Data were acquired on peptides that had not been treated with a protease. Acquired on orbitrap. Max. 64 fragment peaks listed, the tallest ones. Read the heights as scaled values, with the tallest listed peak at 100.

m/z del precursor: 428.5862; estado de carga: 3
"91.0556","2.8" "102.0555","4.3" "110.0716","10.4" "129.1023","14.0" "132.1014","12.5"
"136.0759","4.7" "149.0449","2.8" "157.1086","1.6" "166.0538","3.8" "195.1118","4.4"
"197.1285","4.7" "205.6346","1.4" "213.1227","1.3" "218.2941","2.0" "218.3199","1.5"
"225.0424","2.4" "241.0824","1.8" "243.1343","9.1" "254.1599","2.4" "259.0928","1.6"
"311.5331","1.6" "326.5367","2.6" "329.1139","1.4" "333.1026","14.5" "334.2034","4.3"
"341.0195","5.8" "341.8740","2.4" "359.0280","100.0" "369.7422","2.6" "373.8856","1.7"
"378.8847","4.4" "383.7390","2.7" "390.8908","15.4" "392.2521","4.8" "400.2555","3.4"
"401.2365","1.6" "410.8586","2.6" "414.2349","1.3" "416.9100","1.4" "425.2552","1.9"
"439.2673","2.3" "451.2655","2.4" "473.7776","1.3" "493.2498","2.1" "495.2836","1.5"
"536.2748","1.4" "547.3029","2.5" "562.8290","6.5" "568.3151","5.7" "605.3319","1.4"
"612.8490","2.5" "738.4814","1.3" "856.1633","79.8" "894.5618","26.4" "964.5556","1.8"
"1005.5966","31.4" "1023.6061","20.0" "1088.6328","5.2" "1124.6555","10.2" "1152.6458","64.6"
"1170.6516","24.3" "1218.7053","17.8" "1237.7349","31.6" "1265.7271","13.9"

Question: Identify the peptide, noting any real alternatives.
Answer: RPRKEVKEEL
Reliability: 99%

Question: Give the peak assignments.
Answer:
m/z 132.10: y1
m/z 254.16: b2
m/z 205.63: b3^2+
m/z 334.20: b5^2+
m/z 383.74: b6^2+
m/z 894.56: b7
m/z 1023.61: b8
m/z 1152.65: b9
m/z 243.13: y2-18
m/z 392.25: b3-18
m/z 439.27: b7-17^2+
m/z 1005.60: b8-18
m/z 568.32: b9-17^2+
m/z 1124.66: a9
m/z 102.06: immonium E